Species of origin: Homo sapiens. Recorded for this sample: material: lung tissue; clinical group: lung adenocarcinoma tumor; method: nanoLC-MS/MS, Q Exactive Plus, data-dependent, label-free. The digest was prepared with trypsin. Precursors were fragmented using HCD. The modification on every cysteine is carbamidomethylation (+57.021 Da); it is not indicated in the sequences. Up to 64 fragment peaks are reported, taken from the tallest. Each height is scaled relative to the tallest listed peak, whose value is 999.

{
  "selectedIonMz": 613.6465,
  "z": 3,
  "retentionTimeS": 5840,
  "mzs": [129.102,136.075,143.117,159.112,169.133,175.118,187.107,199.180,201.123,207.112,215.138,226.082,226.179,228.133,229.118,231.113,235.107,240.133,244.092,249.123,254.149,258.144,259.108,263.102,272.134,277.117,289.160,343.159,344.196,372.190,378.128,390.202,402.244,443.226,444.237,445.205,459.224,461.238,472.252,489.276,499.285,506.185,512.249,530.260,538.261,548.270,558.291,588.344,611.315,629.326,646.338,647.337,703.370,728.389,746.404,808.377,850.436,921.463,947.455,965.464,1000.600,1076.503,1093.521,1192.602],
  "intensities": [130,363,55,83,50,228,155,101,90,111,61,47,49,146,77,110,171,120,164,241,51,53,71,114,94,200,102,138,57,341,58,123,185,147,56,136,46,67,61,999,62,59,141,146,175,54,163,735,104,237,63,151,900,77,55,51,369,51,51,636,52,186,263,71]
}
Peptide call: EFLASVVQDFDVSLNR, probability 99%
Modifications: none | Molecular formula: C82H127N21O27 | Theoretical neutral mass: 1837.9210 Da | Precursor error: -1.8 ppm | Explained intensity: 79% | Backbone bonds with an ion: 14 of 15 | Protein: Collagen alpha-6(VI) chain (COL6A6, A6NMZ7) | Location: 1021-1036 | Neutral mass: 1837.918 Da
What each peak is: {"159.112": "int(SV-CO)", "175.118": "y1", "187.107": "int(SV)", "201.123": "int(SL)", "228.133": "int(VQ)", "235.107": "int(DF-CO)", "240.133": "int(ASV-H2O)", "244.092": "int(QD)", "249.123": "a2", "258.144": "int(ASV)", "259.108": "b2-H2O", "263.102": "int(DF)", "272.134": "y2-NH3", "277.117": "b2", "289.160": "y2", "343.159": "int(VQD)", "372.190": "b3-H2O", "378.128": "int(DFD)", "390.202": "b3", "402.244": "y3", "443.226": "b4-H2O", "461.238": "b4", "472.252": "y4-NH3", "489.276": "y4", "506.185": "int(QDFD)", "530.260": "b5-H2O", "538.261": "y9-H2O++", "548.270": "b5", "588.344": "y5", "629.326": "b6-H2O", "646.338": "y11++", "647.337": "b6", "703.370": "y6", "728.389": "b7-H2O", "746.404": "b7", "850.436": "y7", "947.455": "y8-H2O", "965.464": "y8", "1076.503": "y9-NH3", "1093.521": "y9"}